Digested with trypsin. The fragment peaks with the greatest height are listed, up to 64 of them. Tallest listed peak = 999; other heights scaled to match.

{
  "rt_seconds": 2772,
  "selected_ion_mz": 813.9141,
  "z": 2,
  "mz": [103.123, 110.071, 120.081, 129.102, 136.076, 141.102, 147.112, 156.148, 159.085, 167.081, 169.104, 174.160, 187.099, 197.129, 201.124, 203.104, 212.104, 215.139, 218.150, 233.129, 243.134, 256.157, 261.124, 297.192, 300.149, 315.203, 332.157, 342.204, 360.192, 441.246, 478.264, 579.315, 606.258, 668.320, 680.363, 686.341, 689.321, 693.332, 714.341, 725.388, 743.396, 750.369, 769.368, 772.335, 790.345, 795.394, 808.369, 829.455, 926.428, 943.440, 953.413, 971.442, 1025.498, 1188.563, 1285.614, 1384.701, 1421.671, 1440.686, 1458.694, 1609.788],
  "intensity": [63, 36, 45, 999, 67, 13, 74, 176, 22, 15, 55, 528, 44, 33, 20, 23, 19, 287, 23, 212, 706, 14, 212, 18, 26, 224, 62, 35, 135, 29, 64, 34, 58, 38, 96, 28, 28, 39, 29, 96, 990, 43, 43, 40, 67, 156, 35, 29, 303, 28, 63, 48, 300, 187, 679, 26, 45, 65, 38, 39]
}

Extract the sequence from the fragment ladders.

The 2+ precursor ion, m/z 813.9141, has neutral mass 1625.814 Da.

y series, C-terminal residue first, counted from water plus a proton (19.018):
y1 147.112: +128.094 = K
y2 218.150: +71.038 = A
y3 315.203: +97.053 = P
y4 478.264: +163.061 = Y
y5 579.315: +101.051 = T
y6 680.363: +101.048 = T
y7 795.394: +115.031 = D
y8 926.428: +131.034 = M
y9 1025.498: +99.070 = V
y10 1188.563: +163.065 = Y
y11 1285.614: +97.051 = P
Step from the final y ion to the whole peptide (MH+): 341.21 = an open gap

Here is the b series, read from the N-terminus and starting from a proton (1.007):
b2 243.134: +242.127 = perhaps E + L/I, or K + N (order unknown)
b3 342.204: +99.070 = V

Partial sequence: <242.127>VPYVMDTTYPAK.

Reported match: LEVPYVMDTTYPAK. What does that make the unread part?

242.127 = LE (calculated 242.127)
Its calculated mass is 1625.801 Da, and the precursor gives 1625.814.

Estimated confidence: probable, 90%
Peak identities: 129.102 is y1-H2O | 136.076 is imm(Y) | 147.112 is y1 | 197.129 is int(VP) | 201.124 is y2-NH3 | 203.104 is int(TT) | 215.139 is a2 | 218.150 is y2 | 233.129 is int(PY-CO) | 243.134 is b2 | 261.124 is int(PY) | 297.192 is y3-H2O | 315.203 is y3 | 342.204 is b3 | 360.192 is int(VPY) | 478.264 is y4 | 579.315 is y5 | 606.258 is int(PYVMD) | 680.363 is y6 | 795.394 is y7 | 926.428 is y8 | 1025.498 is y9 | 1188.563 is y10 | 1285.614 is y11